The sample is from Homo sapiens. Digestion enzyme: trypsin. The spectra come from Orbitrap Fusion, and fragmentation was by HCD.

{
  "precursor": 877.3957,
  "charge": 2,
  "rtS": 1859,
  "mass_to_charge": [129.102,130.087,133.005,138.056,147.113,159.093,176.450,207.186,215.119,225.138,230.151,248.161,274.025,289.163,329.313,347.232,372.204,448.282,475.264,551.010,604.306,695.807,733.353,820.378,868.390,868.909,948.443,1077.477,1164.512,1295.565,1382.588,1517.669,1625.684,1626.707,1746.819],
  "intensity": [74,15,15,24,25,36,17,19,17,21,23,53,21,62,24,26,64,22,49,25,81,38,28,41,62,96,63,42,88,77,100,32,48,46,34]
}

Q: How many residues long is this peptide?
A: A total of 16 residues.

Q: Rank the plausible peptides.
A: KGWSMSEQSEESVGGR (secure, 99%)

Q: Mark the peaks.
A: W immonium = 159.093 | y3+ = 289.163 | b3+ = 372.204 | y5+ = 475.264 | y6+ = 604.306 | y7+ = 733.353 | y8+ = 820.378 | p-H2O++ = 868.390 | y9+ = 948.443 | y10+ = 1077.477 | y11+ = 1164.512 | y12+ = 1295.565 | y13+ = 1382.588 | y15+ = 1625.684

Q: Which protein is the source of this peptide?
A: LIM domain and actin-binding protein 1 (LIMA1, Q9UHB6), residues 614 to 629.

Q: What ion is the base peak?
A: The peak at m/z 1382.588 belongs to y13+, i.e. the last 13 residues (SMSEQSEESVGGR), charge 1+.

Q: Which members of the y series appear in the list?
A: y3, y5, y6, y7, y8, y9, y10, y11, y12, y13 and y15.

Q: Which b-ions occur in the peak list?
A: b3.